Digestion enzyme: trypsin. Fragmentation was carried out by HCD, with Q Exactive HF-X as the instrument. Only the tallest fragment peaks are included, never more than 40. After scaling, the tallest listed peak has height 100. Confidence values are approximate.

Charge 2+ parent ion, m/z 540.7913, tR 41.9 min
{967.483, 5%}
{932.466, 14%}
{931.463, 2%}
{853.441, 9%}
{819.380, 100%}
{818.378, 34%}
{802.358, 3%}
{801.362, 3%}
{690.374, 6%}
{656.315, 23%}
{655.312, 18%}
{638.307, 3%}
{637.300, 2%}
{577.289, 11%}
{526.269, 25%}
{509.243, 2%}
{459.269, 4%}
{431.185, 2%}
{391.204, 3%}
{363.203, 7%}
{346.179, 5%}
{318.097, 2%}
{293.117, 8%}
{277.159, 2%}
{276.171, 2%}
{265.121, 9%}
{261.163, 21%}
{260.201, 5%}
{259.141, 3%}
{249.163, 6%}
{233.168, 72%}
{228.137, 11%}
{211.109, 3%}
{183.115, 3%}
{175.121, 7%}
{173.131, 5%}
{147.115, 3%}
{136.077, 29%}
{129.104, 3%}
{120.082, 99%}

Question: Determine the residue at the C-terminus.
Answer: K (lysine).

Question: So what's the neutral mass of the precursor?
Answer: Evaluating 2 × (m/z − 1.00728) gives 1079.568 Da.

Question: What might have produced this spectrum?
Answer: INYISDDIK [99%]

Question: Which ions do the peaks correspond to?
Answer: 129.10 = y1-H2O, 136.08 = imm. Y, 147.12 = y1, 211.11 = b2-NH3, 228.14 = b2, 260.20 = y2, 363.20 = a3, 391.20 = b3, 577.29 = y5, 690.37 = y6, 853.44 = y7, 967.48 = y8
Probable second peptide in the scan: FLYEYSTR (2+, m/z 539.77): 175.12 = y1, 261.16 = b2, 276.17 = y2, 526.27 = y4, 655.31 = y5, 818.38 = y6, 931.46 = y7